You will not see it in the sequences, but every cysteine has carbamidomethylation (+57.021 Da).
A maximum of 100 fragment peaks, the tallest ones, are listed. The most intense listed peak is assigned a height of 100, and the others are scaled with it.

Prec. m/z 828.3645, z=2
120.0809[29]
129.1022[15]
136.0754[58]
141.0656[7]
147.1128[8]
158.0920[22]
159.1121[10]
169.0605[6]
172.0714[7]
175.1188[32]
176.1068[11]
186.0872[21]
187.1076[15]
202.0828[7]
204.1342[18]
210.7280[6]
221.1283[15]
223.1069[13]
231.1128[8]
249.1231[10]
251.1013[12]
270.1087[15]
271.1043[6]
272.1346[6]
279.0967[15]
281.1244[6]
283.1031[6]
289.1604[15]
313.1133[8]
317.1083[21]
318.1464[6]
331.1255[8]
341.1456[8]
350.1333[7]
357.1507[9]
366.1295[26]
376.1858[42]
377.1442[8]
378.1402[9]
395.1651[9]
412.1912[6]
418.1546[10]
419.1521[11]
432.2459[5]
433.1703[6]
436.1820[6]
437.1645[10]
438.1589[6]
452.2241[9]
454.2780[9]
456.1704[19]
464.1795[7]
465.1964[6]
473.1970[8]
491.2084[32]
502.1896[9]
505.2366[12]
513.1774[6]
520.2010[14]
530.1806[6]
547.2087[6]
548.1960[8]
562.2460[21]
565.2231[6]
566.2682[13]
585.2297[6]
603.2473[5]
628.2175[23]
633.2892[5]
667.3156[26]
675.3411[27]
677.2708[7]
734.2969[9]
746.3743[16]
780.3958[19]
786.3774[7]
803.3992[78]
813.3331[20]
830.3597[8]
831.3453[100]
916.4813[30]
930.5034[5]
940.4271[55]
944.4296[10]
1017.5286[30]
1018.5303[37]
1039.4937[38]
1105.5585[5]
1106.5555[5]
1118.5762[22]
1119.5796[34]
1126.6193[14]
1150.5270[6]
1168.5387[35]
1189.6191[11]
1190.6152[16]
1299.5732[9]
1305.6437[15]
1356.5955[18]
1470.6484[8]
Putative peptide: NANGMEVCLTNYGGR
Chance of being right: 99%
Other contenders: none
Calculated mass: 1654.7192 Da | Precursor mass error: -2.9 ppm | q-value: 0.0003 | Neutral mass: 1654.714 Da
Ion assignments:
136.0754 imm(Y)
158.0920 a2
169.0605 b2-NH3
175.1188 y1
186.0872 b2
272.1346 a3
283.1031 b3-NH3
289.1604 y3
357.1507 b4
436.1820 int. TNYG
452.2241 y4
566.2682 y5
667.3156 y6
780.3958 y7
940.4271 y8
1039.4937 y9
1150.5270 y10-H2O
1168.5387 y10
1299.5732 y11
1356.5955 y12
1470.6484 y13

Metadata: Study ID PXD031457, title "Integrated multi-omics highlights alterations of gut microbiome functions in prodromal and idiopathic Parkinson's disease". Proteolysis: trypsin. Spectrometer: Q Exactive HF.